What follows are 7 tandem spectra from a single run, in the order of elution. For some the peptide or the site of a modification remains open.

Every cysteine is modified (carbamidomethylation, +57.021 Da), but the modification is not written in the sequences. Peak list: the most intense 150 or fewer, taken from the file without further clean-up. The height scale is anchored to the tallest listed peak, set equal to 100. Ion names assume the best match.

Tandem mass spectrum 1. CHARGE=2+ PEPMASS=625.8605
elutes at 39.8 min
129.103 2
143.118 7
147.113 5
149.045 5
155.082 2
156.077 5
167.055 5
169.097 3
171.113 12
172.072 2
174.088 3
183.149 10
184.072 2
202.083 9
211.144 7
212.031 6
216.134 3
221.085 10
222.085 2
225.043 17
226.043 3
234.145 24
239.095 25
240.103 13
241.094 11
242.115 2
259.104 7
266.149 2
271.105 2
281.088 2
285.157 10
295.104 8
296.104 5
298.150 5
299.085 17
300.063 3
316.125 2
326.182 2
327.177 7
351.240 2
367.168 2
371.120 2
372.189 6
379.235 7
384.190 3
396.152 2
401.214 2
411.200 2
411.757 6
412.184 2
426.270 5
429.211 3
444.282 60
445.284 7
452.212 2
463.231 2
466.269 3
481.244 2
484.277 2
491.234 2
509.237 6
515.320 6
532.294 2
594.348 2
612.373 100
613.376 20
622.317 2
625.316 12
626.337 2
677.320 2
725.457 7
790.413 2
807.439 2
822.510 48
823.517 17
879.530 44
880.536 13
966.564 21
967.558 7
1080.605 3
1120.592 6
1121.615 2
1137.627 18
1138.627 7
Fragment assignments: 129.103 y1-H2O, 143.118 a2, 147.113 y1, 155.082 internal GP, 169.097 internal PA, 171.113 b2, 172.072 internal GN, 174.088 internal NS-CO, 183.149 internal PL-CO, 184.072 internal NS-H2O, 202.083 internal NS, 211.144 internal PL, 216.134 y2-H2O, 234.145 y2, 241.094 internal GNS-H2O, 242.115 internal SGP, 259.104 internal GNS, 266.149 internal PAP, 285.157 b3, 316.125 internal GNSG, 372.189 b4, 379.235 internal PLPA, 401.214 a5, 411.200 b5-H2O, 411.757 y8++, 412.184 b5-NH3, 426.270 y4-H2O, 429.211 b5, 444.282 y4, 445.284 y4 iso1, 466.269 internal PAPIS, 509.237 b6-NH3, 515.320 y5, 532.294 y11-NH3++, 612.373 y6, 613.376 y6 iso1, 622.317 b7-NH3, 725.457 y7, 790.413 b9-NH3, 807.439 b9, 822.510 y8, 823.517 y8 iso1, 879.530 y9, 880.536 y9 iso1, 966.564 y10, 1080.605 y11, 1137.627 y12, 1138.627 y12 iso1
Sequences that fit:
1. IGNSGPLPAPISK (99%)
Modified residues: none; Mass error: +2.7 ppm; Backbone bonds with an ion: 11 of 12; Observed mass: 1249.706 Da

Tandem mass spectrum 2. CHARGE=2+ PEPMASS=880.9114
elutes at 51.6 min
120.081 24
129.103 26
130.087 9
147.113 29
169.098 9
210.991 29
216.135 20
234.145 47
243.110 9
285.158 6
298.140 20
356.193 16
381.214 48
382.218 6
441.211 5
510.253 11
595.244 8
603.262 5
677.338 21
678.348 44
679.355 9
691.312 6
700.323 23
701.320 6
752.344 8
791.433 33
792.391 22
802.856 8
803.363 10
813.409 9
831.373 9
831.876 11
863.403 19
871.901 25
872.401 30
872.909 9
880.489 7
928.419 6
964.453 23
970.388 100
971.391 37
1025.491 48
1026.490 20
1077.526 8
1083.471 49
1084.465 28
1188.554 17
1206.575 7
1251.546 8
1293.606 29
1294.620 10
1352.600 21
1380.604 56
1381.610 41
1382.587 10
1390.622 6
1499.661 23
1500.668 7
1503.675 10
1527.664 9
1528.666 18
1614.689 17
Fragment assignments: 120.081 imm. F, 129.103 a2, 130.087 y1-NH3, 147.113 y1, 169.098 internal PA, 216.135 y2-H2O, 234.145 y2, 298.140 internal PAE, 381.214 y3, 382.218 y3 iso1, 441.211 b6-H2O, 510.253 y4, 678.348 y6, 679.355 y6 iso1, 752.344 y14++, 791.433 y7, 802.856 y15++, 803.363 y15++ iso1, 831.373 y16++, 831.876 y16++ iso1, 871.901 parent-H2O++, 872.401 parent-NH3++, 872.909 parent-NH3++ iso1, 970.388 b10, 971.391 b10 iso1, 1025.491 y9, 1026.490 y9 iso1, 1083.471 b11, 1084.465 b11 iso1, 1188.554 y10, 1352.600 a14, 1380.604 b14, 1381.610 b14 iso1, 1503.675 y14, 1527.664 b15, 1614.689 b16
Sequences that fit:
1. VGTGGSNYPDLPAEFSK plus a sodium ion in place of a proton (+21.982 Da), site not determined (90%)
Observed mass: 1759.808 Da

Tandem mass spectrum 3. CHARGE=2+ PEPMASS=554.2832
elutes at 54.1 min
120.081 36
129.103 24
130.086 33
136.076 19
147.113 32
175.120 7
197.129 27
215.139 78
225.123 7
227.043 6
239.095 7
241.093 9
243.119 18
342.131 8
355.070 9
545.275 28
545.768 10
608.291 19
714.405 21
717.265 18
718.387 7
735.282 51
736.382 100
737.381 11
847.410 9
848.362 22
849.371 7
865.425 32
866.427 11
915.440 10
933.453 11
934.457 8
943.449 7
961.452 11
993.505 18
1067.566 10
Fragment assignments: 129.103 y1-H2O, 130.086 y1-NH3, 147.113 y1, 215.139 a2, 225.123 b2-H2O, 545.275 parent-H2O++, 545.768 parent-NH3++, 717.265 b6-H2O, 718.387 y6-H2O, 735.282 b6, 736.382 y6, 737.381 y6 iso1, 847.410 y7-H2O, 848.362 b7, 849.371 b7 iso1, 865.425 y7, 866.427 y7 iso1, 933.453 a8, 934.457 a8 iso1, 943.449 b8-H2O, 961.452 b8
Sequences that fit:
1. ELEPEDLLK, carrying a sodium ion in place of a proton (+21.982 Da) at an undetermined site (90%)
Observed mass: 1106.552 Da

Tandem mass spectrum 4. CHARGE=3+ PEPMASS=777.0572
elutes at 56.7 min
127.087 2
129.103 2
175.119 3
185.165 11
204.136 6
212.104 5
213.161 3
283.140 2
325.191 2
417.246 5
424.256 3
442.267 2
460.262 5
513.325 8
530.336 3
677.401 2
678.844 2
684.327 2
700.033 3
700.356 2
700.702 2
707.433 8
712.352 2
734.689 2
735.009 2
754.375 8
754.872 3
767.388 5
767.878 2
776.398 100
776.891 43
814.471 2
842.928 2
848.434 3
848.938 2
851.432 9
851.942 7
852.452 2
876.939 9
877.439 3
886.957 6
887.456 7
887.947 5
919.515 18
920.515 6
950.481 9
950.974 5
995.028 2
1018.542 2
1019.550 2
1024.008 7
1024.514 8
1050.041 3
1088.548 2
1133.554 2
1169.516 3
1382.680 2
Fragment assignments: 127.087 a2, 175.119 y1, 283.140 b3, 460.262 y8++, 707.433 y6, 848.434 y15++, 848.938 y15++ iso1, 876.939 y16++, 877.439 y16++ iso1, 919.515 y8, 920.515 y8 iso1, 950.481 y17++, 1024.008 y18++, 1024.514 y18++ iso1, 1169.516 b11
Sequences that fit:
1. GPQFFGPPGFDQLPDGHPLKR with a sodium ion in place of a proton (+21.982 Da) (unlocalised) (40%)
2. something else (60%)
Observed mass: 2328.150 Da

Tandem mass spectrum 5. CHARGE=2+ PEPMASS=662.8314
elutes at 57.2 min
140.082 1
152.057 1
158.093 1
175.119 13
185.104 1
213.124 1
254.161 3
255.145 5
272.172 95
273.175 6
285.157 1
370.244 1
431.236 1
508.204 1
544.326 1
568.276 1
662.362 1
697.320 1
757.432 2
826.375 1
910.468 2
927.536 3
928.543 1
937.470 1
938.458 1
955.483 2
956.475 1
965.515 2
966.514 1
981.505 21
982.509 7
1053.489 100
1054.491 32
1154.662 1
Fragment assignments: -
Sequences that fit: no peptide assigned
Observed mass: 1323.648 Da

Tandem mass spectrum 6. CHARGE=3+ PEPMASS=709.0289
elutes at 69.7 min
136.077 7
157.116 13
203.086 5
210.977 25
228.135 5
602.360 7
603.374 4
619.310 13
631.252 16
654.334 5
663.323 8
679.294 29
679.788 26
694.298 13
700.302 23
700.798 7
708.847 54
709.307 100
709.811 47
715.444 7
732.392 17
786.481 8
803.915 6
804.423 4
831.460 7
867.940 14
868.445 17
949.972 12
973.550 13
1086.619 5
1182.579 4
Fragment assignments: 136.077 imm. Y, 228.135 b3, 602.360 y6, 654.334 y13++, 715.444 y7, 786.481 y8, 803.915 y16++, 804.423 y16++ iso1, 867.940 y18++, 868.445 y18++ iso1
Sequences that fit:
1. VGAYGAALDANDAQALAAALTR, carrying a sodium ion in place of a proton (+21.982 Da) at an undetermined site (40%)
2. something else (60%)
Observed mass: 2124.065 Da

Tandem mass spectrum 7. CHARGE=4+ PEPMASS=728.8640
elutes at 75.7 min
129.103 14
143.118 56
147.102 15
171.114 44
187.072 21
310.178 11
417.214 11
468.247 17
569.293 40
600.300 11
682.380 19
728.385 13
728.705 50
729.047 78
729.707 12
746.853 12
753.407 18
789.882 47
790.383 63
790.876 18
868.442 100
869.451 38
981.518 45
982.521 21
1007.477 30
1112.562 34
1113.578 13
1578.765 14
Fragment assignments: 129.103 y1-H2O, 143.118 internal VA-CO, 171.114 internal VA, 187.072 b2, 310.178 y2, 468.247 y4, 569.293 y5, 600.300 b6, 682.380 y6, 753.407 y7, 868.442 y8, 869.451 y8 iso1, 981.518 y9, 982.521 y9 iso1, 1112.562 y10
Sequences that fit:
1. GETQAIVVATLGTGEDEQMIDALTGTYK with an M+1 precursor (90%)
Modified residues: none; Backbone bonds with an ion: 10 of 27; Observed mass: 2911.427 Da (M+1 peak)

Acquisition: The sample is from Brucella abortus. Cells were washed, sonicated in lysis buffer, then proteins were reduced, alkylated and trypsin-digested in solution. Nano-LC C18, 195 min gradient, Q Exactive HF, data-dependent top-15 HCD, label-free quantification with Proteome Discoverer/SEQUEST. Recorded for this sample: strain: 104-M; material: cells. Enzyme used for proteolysis: trypsin.